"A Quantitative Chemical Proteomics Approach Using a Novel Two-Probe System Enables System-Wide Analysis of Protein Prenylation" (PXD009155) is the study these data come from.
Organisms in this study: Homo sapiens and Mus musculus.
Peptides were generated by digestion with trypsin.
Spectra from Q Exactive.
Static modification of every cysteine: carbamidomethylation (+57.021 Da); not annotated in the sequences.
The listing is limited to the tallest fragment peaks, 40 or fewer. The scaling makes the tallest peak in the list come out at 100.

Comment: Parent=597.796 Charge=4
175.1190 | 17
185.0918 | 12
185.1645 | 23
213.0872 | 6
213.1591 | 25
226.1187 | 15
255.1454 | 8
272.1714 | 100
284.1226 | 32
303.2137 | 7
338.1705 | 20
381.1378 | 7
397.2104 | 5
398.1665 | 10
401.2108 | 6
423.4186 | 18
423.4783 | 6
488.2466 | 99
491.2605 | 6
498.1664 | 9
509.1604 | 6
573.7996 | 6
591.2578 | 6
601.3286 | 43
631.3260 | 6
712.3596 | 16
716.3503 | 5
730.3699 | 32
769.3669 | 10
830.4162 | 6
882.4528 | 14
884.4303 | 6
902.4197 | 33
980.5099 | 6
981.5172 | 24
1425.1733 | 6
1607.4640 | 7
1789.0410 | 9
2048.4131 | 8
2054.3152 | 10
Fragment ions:
- y1, 175.1190
- y2, 272.1714
- y3, 401.2108
- y4, 488.2466
- y5, 601.3286
- y6, 730.3699
- y8, 902.4197
- b2, 213.0872
- b3, 284.1226
- b4, 397.2104
- b11 2+, 631.3260
- y2-NH3, 255.1454
- y6-H2O, 712.3596
- a2, 185.0918
- int PQ, 226.1187
- int PQGD, 398.1665
Proposed sequence: DPALCQHKPLTPQGDELSEPR [firm]
Molecular formula: C101H162N30O35S
Calculated monoisotopic mass: 2387.1540 Da
Share of listed intensity explained: 64%
Protein: Ubiquitin carboxyl-terminal hydrolase 32 (USP32, Q8NFA0)
Position in protein: 1316-1336
Precursor neutral mass: 2387.155 Da
Order not fixed by the main ion series: D1-P2, C5-T11, P12-Q13, G14-D15